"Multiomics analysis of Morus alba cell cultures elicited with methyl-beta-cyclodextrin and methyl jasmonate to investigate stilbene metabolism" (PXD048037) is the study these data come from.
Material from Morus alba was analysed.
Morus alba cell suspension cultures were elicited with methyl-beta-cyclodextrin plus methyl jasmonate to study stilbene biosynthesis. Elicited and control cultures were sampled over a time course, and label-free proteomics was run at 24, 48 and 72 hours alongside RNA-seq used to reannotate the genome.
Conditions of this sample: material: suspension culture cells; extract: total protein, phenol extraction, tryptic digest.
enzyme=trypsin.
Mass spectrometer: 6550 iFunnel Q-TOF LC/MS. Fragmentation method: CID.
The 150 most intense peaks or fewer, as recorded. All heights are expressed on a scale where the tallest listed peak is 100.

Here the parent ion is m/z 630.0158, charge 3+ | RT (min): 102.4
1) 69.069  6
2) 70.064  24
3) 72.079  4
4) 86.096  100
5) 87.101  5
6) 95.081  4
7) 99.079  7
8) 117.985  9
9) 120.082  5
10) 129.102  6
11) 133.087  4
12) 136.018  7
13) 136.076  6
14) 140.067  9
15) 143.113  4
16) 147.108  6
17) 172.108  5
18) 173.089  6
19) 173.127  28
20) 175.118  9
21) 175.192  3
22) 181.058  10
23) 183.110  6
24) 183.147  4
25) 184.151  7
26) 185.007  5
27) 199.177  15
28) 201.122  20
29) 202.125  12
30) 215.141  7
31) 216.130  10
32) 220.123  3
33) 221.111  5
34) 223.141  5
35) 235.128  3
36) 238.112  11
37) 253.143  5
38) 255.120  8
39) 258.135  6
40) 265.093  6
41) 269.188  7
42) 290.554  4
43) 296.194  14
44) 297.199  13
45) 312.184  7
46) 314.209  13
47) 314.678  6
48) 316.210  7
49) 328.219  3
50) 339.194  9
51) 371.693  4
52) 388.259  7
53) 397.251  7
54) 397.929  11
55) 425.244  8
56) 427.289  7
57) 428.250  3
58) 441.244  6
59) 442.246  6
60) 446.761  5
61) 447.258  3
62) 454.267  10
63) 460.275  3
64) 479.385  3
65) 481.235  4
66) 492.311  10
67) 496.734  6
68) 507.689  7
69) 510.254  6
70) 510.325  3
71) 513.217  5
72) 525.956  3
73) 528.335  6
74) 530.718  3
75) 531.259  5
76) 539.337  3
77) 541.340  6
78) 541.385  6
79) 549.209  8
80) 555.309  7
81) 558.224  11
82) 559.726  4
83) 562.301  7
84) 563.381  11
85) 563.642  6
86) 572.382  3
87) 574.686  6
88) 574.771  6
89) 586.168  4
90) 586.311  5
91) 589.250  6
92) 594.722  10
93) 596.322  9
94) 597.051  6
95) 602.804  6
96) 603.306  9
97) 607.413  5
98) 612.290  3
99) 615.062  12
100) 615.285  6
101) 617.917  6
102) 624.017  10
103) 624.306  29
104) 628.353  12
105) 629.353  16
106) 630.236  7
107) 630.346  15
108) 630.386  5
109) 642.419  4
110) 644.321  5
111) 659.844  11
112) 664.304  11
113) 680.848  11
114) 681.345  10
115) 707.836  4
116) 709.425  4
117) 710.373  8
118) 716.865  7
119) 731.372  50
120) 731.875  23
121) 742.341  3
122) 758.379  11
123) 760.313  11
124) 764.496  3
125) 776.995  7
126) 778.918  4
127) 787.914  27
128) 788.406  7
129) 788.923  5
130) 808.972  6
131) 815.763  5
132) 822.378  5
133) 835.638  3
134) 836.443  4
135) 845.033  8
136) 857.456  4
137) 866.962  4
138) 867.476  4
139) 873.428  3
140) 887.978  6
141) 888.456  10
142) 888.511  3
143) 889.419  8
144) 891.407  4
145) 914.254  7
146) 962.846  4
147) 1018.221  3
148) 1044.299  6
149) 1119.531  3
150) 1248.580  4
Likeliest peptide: unassigned
Neutral mass: 1887.026 Da